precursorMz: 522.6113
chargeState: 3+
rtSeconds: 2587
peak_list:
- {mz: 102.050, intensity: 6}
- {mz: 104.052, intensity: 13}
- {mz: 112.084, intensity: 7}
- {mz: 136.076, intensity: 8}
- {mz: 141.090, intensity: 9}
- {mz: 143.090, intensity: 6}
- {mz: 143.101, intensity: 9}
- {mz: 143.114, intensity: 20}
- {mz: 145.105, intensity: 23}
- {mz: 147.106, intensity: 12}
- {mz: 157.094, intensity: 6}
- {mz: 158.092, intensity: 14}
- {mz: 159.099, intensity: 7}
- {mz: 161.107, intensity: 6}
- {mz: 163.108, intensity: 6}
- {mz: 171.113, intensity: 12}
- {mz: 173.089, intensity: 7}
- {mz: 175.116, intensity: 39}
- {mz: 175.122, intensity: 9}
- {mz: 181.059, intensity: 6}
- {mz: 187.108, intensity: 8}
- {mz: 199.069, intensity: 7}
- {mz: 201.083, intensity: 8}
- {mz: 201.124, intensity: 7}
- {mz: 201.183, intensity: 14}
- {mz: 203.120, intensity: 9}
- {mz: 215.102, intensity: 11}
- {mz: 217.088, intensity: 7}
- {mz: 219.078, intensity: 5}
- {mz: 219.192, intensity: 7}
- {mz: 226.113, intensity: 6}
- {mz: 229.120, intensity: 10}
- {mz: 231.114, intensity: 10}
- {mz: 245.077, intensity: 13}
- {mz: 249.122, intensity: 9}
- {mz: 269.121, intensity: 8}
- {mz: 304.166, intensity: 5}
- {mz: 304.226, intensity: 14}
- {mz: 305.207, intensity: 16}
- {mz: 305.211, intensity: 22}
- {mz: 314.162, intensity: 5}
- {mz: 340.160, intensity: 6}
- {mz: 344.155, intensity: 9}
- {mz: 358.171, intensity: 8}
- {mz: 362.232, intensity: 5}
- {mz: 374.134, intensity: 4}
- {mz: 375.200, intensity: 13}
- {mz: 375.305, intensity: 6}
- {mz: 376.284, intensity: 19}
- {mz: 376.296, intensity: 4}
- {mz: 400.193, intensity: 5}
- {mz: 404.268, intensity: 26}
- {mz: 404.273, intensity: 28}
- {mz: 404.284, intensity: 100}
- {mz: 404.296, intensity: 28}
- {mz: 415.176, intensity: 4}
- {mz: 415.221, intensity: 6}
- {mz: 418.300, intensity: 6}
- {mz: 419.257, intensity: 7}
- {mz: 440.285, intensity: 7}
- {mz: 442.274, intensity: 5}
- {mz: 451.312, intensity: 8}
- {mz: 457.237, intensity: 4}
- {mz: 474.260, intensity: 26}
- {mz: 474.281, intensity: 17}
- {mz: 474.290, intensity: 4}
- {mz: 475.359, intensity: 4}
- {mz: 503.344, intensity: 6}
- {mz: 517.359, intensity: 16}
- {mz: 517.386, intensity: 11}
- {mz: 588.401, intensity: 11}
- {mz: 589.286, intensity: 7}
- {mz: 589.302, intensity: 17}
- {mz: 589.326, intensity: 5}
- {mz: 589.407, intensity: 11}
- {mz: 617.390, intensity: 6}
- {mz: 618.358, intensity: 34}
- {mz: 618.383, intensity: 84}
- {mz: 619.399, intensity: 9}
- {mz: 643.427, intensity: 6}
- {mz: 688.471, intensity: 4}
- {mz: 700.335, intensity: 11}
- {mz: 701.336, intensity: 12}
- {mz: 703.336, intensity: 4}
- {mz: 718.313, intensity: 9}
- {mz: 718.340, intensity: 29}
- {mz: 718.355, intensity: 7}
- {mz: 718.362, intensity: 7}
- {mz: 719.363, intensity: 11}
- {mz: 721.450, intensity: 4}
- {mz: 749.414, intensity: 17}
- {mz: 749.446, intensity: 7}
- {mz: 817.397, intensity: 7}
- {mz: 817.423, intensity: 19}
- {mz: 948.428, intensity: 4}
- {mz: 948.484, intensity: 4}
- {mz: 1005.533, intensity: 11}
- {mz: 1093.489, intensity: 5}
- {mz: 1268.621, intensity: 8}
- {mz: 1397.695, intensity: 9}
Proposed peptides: {"[iTRAQ8plex]-VVDMVEDVAER": "confident"}
Calculated mass: 1564.8074 Da
Backbone bonds with an ion: 10 of 10
Observed mass: 1564.812 Da
Residues whose order the peaks leave open: none
Annotation: y1 +R 175.116, y2 +E 304.166, y3 +A 375.200, y4 +V 474.260, y5 +D 589.302, y6 +E 718.340, y7 +V 817.397, y8 +M 948.428, b1 +[iTRAQ8plex]-V 404.284, b2 +V 503.344, b3 +D 618.383, b4 +M 749.414, y1-NH3 158.092, y3-NH3 358.171, y4-NH3 457.237, y4-NH3++ 229.120, y6-H2O 700.335, y7-H2O++ 400.193, a1 376.284, a2 475.359, imm M 104.052, intact tag 305.211

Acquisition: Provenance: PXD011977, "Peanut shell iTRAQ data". The sample was obtained from Arachis hypogaea. Recorded for this sample: run type: fraction series; material: shell; extract: high-pH reversed-phase peptide fraction; itraq channels: mixed treatment conditions. Protease used: trypsin. Spectrometer: TripleTOF 5600.